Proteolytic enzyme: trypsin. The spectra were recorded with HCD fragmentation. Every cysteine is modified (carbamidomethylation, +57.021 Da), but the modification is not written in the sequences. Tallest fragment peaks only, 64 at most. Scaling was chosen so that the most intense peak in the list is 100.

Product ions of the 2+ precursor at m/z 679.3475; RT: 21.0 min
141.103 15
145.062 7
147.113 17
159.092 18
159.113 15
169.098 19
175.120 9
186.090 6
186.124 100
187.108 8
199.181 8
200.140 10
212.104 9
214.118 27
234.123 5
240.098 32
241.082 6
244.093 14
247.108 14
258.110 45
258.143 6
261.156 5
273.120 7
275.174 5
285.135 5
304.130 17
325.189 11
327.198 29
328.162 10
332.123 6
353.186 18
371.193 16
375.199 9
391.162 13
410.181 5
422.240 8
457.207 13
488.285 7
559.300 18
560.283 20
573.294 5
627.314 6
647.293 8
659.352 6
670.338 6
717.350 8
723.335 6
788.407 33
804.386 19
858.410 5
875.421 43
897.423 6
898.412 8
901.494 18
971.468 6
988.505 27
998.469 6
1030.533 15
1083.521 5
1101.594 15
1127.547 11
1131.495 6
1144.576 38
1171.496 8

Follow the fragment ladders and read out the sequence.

For precursor m/z 679.3475 and charge 2+: neutral mass 1356.680 Da.

Take water plus a proton (19.018) as the start and read the y series from the C-terminus:
y1 147.113: +128.095 = K
y2 275.174: +128.061 = Q
y3 422.240: +147.066 = F
y4 559.300: +137.060 = H
y6 788.407: +229.107 = possibly Q + T (order not shown)
y7 901.494: +113.087 = L/I
y8 1030.533: +129.039 = E
y9 1144.576: +114.043 = N
From: last y ion; to: whole peptide (MH+); difference: 213.11 = possibly G + R, or N + V (order not shown)

Take a proton (1.007) as the start and read the b series from the N-terminus:
b2 214.118: +213.111 = possibly G + R, or N + V (order not shown)
b3 328.162: +114.044 = N
b4 457.207: +129.045 = E
b ion 1083.521: +626.314 = an unresolved gap
Last b ion to MH+ minus water: 256.16 = possibly K + Q (order not shown)

Combined: {213.111}NEL{229.107}HFQK. These steps give only the mass of each gap. I and L are not distinguished.

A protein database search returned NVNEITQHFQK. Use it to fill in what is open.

Gap 213.111 -> NV (213.111)
Gap 229.107 -> TQ (229.106)
Peptide mass: 1356.679 Da (calculated).

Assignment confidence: secure
Fragment ions:
* 186.124 = a_2
* 1144.576 = y_9
* 788.407 = y_6
* 214.118 = b_2
* 901.494 = y_7
* 559.300 = y_4
* 147.113 = y_1
* 1030.533 = y_8
* 457.207 = b_4
* 1127.547 = y_9-NH3
* 328.162 = b_3
* 422.240 = y_3
* 258.143 = y_2-NH3
* 670.338 = prec-H2O²⁺
* 275.174 = y_2
* 1083.521 = b_9